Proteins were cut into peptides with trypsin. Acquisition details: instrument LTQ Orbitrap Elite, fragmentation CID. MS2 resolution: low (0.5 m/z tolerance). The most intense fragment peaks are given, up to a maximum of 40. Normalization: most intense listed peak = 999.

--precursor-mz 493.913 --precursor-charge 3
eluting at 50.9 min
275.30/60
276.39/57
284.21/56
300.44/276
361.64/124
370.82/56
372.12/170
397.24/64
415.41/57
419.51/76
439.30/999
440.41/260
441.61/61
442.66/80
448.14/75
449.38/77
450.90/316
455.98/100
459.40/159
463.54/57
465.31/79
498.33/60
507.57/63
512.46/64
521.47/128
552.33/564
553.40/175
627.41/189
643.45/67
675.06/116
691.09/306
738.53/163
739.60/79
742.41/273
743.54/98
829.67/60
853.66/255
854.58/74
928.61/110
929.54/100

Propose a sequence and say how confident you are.
VNHYIDWIYEK
Confidence: 99%

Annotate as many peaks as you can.
439.30: y3 +YEK; 552.33: y4 +I; 738.53: y5 +W; 691.09: y10^2; 627.41: b5; 742.41: b6 +D; 372.12: b6^2; 928.61: b7 +W; 521.47: b8^2 +I; 455.98: b7-18^2; 512.46: b8-18^2; 440.41: y3 13C; 553.40: y4 13C; 739.60: y5 13C; 743.54: b6 13C

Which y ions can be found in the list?
y3, y4, y5 and y10.

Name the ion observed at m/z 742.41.
m/z 742.41 is due to b6, that is, the first 6 residues (VNHYID), charge 1+.

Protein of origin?
Tequila, isoform G (teq, Q9VSU2), residues 2774 to 2784.